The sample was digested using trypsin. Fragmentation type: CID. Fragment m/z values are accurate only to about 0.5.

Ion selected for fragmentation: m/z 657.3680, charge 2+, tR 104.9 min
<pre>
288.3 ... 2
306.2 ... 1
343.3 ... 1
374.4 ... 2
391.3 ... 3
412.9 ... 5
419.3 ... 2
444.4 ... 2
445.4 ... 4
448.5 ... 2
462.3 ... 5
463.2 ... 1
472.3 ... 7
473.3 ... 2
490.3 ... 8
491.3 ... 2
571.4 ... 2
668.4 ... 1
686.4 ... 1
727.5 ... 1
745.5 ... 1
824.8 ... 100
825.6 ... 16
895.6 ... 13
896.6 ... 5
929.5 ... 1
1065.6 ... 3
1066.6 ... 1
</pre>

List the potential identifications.
FTGLAPVGPEGLR
P(correct): 99%

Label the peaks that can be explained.
306.2 → b3
391.3 → a4
412.9 → y8++
448.5 → y9++
462.3 → a5
472.3 → b5-H2O
473.3 → b5-H2O isotope
490.3 → b5
491.3 → b5 isotope
571.4 → y5
668.4 → b7-H2O
824.8 → y8
825.6 → y8 isotope
895.6 → y9
896.6 → y9 isotope
1065.6 → y11
1066.6 → y11 isotope

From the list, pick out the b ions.
b3 and b5.

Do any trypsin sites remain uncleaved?
None were missed.

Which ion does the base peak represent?
The annotation at m/z 824.8 is y8, which stands for the last 8 residues (PVGPEGLR), charge 1+.

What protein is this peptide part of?
Stress response protein (AZI86_07715, A0A150WRG0, Bdellovibrio bacteriovorus), residues 132 to 144; it is shared, with other genes numbering 3.